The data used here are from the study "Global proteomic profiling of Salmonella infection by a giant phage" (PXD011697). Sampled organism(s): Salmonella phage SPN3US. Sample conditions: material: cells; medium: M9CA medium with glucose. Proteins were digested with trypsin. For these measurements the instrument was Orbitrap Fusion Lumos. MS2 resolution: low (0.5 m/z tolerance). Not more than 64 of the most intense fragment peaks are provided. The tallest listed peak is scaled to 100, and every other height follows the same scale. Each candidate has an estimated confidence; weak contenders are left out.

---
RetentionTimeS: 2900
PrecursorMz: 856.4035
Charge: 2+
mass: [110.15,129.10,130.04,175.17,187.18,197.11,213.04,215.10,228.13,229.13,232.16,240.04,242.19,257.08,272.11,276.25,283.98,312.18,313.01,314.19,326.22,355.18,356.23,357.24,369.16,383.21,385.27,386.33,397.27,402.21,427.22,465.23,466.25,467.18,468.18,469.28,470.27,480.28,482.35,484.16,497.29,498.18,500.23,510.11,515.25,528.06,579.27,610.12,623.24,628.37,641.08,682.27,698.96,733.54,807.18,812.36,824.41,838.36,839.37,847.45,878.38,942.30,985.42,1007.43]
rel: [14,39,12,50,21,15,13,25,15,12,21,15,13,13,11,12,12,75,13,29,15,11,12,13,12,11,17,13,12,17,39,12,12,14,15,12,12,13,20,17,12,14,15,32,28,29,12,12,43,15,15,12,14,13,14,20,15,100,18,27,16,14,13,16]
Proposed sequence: (+26)-IGDDTLEATM(ox)PVDHR
Posterior probability: 0.85
Other possibilities: anything else [0.15]
Modified residues: an acetaldehyde adduct on the N-terminus and oxidation on M10 | Error: +2.4 ppm | Bonds covered: 3 of 14 | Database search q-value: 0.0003 | Neutral mass: 1710.792 Da
Peak labels:
y1: 175.17
y5: 623.24
b2: 197.11
b5-H2O: 510.11
a5: 500.23
y2 or b3: 312.18
y3 or b4: 427.22
precursor-H2O 2+: 847.45
Imm-H: 110.15